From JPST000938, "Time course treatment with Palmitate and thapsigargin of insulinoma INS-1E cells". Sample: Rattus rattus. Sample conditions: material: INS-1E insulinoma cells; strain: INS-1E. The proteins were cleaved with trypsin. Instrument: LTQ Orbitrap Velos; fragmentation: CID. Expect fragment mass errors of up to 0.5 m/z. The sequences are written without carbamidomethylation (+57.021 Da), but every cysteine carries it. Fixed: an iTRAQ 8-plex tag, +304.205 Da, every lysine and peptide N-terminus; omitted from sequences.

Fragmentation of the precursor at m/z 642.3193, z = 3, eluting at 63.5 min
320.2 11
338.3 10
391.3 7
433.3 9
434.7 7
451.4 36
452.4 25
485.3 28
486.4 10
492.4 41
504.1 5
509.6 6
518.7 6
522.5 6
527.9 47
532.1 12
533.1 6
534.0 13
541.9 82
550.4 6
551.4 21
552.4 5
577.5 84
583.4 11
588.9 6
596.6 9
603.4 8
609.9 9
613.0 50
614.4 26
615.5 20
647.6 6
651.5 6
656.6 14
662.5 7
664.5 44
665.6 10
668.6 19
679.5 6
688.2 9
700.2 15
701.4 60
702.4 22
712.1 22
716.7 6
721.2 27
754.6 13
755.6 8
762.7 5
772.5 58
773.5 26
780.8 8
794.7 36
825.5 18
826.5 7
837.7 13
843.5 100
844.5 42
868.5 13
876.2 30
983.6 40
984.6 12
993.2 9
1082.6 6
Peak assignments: 843.5 -> y7; 577.5 -> b8^2; 541.9 -> b7^2; 701.4 -> y5; 772.5 -> y6; 613.0 -> b9^2; 664.5 -> b3; 844.5 -> y7+i; 983.6 -> b6; 794.7 -> b12^2; 876.2 -> b13^2; 485.3 -> y3; 721.2 -> b11^2; 773.5 -> y6+i; 614.4 -> y4; 712.1 -> b11-H2O^2; 702.4 -> y5+i; 551.4 -> b2; 656.6 -> b10^2; 868.5 -> b5; 984.6 -> b6+i; 320.2 -> y2-H2O; 486.4 -> y3+i; 665.6 -> b3+i; 338.3 -> y2; 688.2 -> y12^2; 1082.6 -> b7; 552.4 -> b2+i
Peptide matches:
  M[+15.9949]VIGM[+15.9949]DVAASEFYR | 99%
Modified residues: oxidation on M1 and oxidation on M5 | Formula: C77[13C]7H133N20[15N]O26S2 | Precursor mass error: -0.9 ppm | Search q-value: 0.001 | From protein: Gamma-enolase (Eno2, P07323) | Position in protein: 240-253 | Neutral mass: 1923.936 Da | Order taken from the database: M1-V2, G4-M5